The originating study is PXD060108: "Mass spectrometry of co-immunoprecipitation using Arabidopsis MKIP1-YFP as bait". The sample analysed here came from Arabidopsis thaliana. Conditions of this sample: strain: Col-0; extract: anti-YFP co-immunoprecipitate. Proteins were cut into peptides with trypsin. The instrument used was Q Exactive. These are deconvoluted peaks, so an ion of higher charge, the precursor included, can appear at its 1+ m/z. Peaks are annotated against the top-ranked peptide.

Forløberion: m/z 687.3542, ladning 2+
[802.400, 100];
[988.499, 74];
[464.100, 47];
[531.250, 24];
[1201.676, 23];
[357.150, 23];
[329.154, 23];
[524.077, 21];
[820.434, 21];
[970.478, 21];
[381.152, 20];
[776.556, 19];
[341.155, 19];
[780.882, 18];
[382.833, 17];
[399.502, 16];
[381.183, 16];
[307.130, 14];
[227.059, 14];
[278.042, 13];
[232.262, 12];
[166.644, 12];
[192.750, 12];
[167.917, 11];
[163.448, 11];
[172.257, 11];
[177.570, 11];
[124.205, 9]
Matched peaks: y5 at 531.250 | y8 +SLA at 802.400 | y10 +SV at 988.499 | y3-18 at 329.154 | y10-18 at 970.478
Suggested sequence: TGNLSVSLASPDGR
Confidence: 60%
Close rivals: something unlisted, probability 40%
Precursor neutral mass: 1372.694 Da